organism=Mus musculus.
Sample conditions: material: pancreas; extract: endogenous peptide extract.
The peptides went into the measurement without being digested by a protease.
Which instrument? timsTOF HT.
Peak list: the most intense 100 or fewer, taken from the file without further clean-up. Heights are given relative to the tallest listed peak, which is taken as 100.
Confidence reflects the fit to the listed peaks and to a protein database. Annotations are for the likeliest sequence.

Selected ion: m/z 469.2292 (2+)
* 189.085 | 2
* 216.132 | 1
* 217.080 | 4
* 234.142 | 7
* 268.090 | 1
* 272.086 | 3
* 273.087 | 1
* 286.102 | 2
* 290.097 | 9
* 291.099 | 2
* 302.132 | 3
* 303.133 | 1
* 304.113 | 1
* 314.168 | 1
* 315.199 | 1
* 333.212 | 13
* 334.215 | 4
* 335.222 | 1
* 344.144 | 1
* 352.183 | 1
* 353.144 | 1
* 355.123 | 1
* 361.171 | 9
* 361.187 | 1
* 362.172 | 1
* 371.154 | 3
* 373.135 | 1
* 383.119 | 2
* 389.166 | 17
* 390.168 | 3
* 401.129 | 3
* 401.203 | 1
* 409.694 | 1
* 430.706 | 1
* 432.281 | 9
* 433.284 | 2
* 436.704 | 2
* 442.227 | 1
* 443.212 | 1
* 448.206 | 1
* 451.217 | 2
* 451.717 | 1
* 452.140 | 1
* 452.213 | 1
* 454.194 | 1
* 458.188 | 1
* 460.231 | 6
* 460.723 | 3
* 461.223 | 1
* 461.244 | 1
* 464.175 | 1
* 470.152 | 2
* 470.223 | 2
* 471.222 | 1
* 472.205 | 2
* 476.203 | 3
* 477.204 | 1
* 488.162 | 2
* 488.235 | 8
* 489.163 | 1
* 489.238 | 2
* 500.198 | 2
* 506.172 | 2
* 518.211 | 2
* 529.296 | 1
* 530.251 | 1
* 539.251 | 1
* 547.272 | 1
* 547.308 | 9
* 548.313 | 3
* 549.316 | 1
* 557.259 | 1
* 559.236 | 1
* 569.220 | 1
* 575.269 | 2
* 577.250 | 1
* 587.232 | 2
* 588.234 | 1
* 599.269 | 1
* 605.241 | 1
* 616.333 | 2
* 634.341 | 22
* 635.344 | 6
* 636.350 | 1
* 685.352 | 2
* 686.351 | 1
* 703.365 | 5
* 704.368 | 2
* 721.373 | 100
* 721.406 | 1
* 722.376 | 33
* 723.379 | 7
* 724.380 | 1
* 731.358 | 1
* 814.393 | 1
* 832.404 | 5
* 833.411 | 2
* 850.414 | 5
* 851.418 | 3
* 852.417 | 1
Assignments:
  234.142 y2
  333.212 y3
  432.281 y4
  547.308 y5
  634.341 y6
  721.373 y7
  361.187 y7 2+
  850.414 y8
  217.080 b2
  304.113 b3
  506.172 b5
  605.241 b6
  216.132 y2-H2O
  315.199 y3-H2O
  529.296 y5-H2O
  616.333 y6-H2O
  703.365 y7-H2O
  352.183 y7-H2O 2+
  832.404 y8-H2O
  286.102 b3-H2O
  373.135 b4-H2O
  488.162 b5-H2O
  587.232 b6-H2O
  189.085 a2
  577.250 a6
  272.086 int SSD-H2O
  290.097 int SSD
  302.132 int SDV
  314.168 int DVV
  389.166 int SSDV
  401.203 int SDVV
  273.087 int SSD-H2O M+1
  291.099 int SSD M+1
  303.133 int SDV M+1
  334.215 y3 M+1
  335.222 y3 M+2
  390.168 int SSDV M+1
  433.284 y4 M+1
  489.163 b5-H2O M+1
  548.313 y5 M+1
  549.316 y5 M+2
  588.234 b6-H2O M+1
  635.344 y6 M+1
  636.350 y6 M+2
  704.368 y7-H2O M+1
  722.376 y7 M+1
  723.379 y7 M+2
  724.380 y7 M+3
  833.411 y8-H2O M+1
  851.418 y8 M+1
  852.417 y8 M+2
First choice: SESSDVVSK
Confidence: confident, 99%
Chemical formula: C37H64N10O18
Precursor mass error: +4.1 ppm
Backbone bonds with an ion: 7 of 8
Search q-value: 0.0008
From protein: Keratin, type II cytoskeletal 8 (Krt8, P11679)
Position in protein: 482-490